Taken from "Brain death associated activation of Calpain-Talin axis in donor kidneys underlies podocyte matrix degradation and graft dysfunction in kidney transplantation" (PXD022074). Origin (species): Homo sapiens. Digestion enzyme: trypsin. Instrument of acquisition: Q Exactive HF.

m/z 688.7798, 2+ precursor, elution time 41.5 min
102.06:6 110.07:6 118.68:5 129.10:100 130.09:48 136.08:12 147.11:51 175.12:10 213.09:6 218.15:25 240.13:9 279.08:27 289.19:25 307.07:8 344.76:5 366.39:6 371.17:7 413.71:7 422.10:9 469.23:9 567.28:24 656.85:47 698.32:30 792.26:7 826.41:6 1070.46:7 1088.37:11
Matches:
1. C[Pyro-carbamidomethyl]YDEKMYDAAK - 75%
Ions assigned:
* 147.11 = y1+
* 218.15 = y2+
* 289.19 = y3+
* 567.28 = y5+
* 698.32 = y6+
* 826.41 = y7+
* 413.71 = y7++
* 1070.46 = y9+
* 307.07 = b2+
* 422.10 = b3+
* 1088.37 = b8+
* 129.10 = y1-H2O+
* 130.09 = y1-NH3+
* 469.23 = y8-H2O++
* 792.26 = b6-H2O+
* 279.08 = a2+
* 102.06 = immonium E
* 136.08 = immonium Y